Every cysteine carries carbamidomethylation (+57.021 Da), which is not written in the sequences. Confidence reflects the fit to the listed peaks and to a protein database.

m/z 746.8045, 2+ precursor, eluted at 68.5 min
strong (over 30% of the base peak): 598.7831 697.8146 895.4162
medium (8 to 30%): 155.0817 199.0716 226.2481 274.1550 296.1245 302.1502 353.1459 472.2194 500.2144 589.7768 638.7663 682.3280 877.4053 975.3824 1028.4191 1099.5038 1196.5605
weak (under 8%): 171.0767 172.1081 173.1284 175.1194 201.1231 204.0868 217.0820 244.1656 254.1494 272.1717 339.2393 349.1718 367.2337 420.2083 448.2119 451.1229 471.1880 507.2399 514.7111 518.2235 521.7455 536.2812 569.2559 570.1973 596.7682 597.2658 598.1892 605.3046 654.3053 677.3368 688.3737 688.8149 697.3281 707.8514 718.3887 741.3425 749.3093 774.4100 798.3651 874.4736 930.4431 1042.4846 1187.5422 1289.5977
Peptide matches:
* S(ph)EPGFPGSFSASDK (99%)
Molecular formula: C62H90N15O26P
Theoretical neutral mass: 1491.5919 Da
Precursor mass error: +1.7 ppm
Matched intensity: 69%
Taxon: Arabidopsis thaliana
Neutral mass: 1491.594 Da
Identified fragments: 349.1718 = y3, 420.2083 = y4, 507.2399 = y5, 654.3053 = y6, 741.3425 = y7, 798.3651 = y8, 895.4162 = y9, 448.2119 = y9²⁺, 1042.4846 = y10, 521.7455 = y10²⁺, 1099.5038 = y11, 1196.5605 = y12, 598.7831 = y12²⁺, 451.1229 = b4, 598.1892 = b5, 877.4053 = y9-H2O, 589.7768 = y12-H2O²⁺, 199.0716 = b2-H3PO4, 296.1245 = b3-H3PO4, 353.1459 = b4-H3PO4, 500.2144 = b5-H3PO4, 597.2658 = b6-H3PO4, 570.1973 = a5, 697.8146 = precursor-H3PO4²⁺, 155.0817 = int PG, 302.1502 = int PGF

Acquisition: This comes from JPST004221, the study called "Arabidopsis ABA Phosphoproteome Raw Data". This one is from Arabidopsis thaliana. Sample details: strain: Col-0; genotype: wild type; material: shoot; treatment: abscisic acid (ABA); dose: 50 µM; time: 90 min; extract: phosphopeptide enrichment (HAMMOC). The digest was prepared with trypsin. The measurements used Q Exactive as the mass spectrometer and HCD for fragmentation.